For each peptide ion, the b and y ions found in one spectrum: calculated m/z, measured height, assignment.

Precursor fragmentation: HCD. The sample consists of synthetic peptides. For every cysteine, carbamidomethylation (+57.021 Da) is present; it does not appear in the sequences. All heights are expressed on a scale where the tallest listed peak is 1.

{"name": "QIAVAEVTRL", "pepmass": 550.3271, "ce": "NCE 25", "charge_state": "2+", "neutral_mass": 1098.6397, "mass": [132.102,242.150,288.203,309.184,313.187,344.703,389.251,394.237,412.255,429.756,483.293,484.780,486.298,488.319,612.335,617.362,688.399,711.404,787.467,812.451,858.504,971.588], "intensity": [0.016,0.337,0.051,0.003,0.184,0.016,0.128,0.118,0.097,0.032,0.028,0.085,0.008,0.220,0.010,0.367,1.000,0.007,0.233,0.003,0.652,0.019], "ion": ["y1","b2","y2","y5^2+","b3","y6^2+","y3","y7^2+","b4","y8^2+","b5","b9^2+","y9^2+","y4","b6","y5","y6","b7","y7","b8","y8","y9"]}

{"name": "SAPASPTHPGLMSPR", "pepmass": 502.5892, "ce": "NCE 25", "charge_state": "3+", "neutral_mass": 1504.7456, "mass": [159.076,175.119,256.129,359.204,379.205,447.734,490.244,498.258,546.785,590.301,625.819,660.350,674.346,757.403,894.461], "intensity": [0.167,0.023,0.093,0.028,0.620,0.067,0.050,0.039,0.367,0.697,0.521,0.076,1.000,0.260,0.025], "ion": ["b2","y1","b3","y3","y7^2+","y8^2+","y4","y9^2+","y10^2+","y11^2+","y12^2+","y6","y13^2+","y7","y8"]}

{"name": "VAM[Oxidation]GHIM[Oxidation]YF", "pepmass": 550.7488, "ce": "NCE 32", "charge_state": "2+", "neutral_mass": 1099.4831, "mass": [166.086,171.113,313.160,318.148,329.150,386.678,468.209,476.185,501.215,512.229,589.269,625.313,726.328,772.348,783.349,930.385,935.411,1001.422], "intensity": [0.958,0.562,0.126,0.073,0.645,0.510,0.024,0.084,0.052,0.310,0.040,0.426,0.099,1.000,0.157,0.342,0.257,0.343], "ion": ["y1","b2","b6^2+","b3","y2","b7^2+","b8^2+","y3","y8^2+","b5","y4","b6","y5","b7","y6","y7","b8","y8"]}

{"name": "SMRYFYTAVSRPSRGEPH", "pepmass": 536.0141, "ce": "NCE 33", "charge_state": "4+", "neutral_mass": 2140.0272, "mass": [156.077,228.114,253.130,343.160,374.532,375.181,398.211,431.893,439.194,468.244,475.215,486.248,511.760,535.271,538.244,561.294,568.288,587.295,596.813,630.309,641.659,647.337,662.660,685.313,728.868,779.379,802.402,848.376], "intensity": [1.000,0.012,0.522,0.021,0.015,0.035,0.027,0.041,0.011,0.019,0.013,0.020,0.035,0.083,0.066,0.109,0.020,0.016,0.266,0.237,0.021,0.314,0.129,0.227,0.084,0.020,0.022,0.060], "ion": ["y1","y6^3+","y2","b5^2+","y10^3+","b3","y11^3+","y12^3+","y4","y8^2+","b7^2+","y13^3+","y9^2+","y14^3+","b4","y10^2+","b14^3+","b15^3+","y11^2+","b16^3+","y16^3+","y12^2+","b17^3+","b5","y13^2+","y7","y14^2+","b6"]}

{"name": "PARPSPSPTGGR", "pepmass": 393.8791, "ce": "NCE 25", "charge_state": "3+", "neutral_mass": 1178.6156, "mass": [163.103,169.097,175.119,211.629,232.140,244.135,255.145,289.162,303.672,336.177,347.188,390.210,395.714,422.251,428.220,446.238,474.749,487.262,506.270,509.283,541.789,574.294,606.336,671.347,693.368,758.379,855.432], "intensity": [0.002,0.011,0.012,0.011,0.008,0.530,0.078,0.173,0.185,0.031,0.537,0.327,0.042,0.013,0.008,0.016,0.002,1.000,0.055,0.338,0.185,0.143,0.006,0.022,0.397,0.002,0.006], "ion": ["b3^2+","b2","y1","b4^2+","y2","y5^2+","b5^2+","y3","b6^2+","y7^2+","b7^2+","y4","b8^2+","b4","y9^2+","b9^2+","b10^2+","y5","y10^2+","b5","y11^2+","y6","b6","y7","b7","y8","y9"]}